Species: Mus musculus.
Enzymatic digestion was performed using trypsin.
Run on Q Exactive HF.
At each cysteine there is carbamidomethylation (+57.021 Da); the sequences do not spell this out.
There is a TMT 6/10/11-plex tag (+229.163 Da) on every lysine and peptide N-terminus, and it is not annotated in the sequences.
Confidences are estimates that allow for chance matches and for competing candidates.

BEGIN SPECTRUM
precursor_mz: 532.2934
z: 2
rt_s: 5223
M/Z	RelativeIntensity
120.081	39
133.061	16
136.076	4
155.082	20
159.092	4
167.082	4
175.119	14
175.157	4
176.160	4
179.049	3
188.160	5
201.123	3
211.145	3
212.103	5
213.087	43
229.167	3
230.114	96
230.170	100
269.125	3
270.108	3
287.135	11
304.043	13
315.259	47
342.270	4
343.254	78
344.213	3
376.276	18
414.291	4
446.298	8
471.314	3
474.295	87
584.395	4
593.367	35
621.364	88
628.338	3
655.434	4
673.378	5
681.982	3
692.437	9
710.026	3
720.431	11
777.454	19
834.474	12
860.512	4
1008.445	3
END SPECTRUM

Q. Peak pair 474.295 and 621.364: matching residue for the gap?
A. The difference is 147.069, which corresponds to phenylalanine (F), residue mass 147.068.

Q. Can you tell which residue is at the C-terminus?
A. Asparagine (N).

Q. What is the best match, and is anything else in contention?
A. IMFVGGPN
Probability: 99%

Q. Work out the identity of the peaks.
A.
  230.170 whole tag
  230.114 y2
  621.364 b3
  474.295 b2
  343.254 b1
  315.259 a1
  213.087 y2-17
  120.081 immonium F
  593.367 a3
  155.082 int. GP
  777.454 b5
  133.061 y1
  834.474 b6
  720.431 b4
  287.135 y3
  692.437 a4
  446.298 a2
  212.103 y2-18
  270.108 y3-17
  269.125 y3-18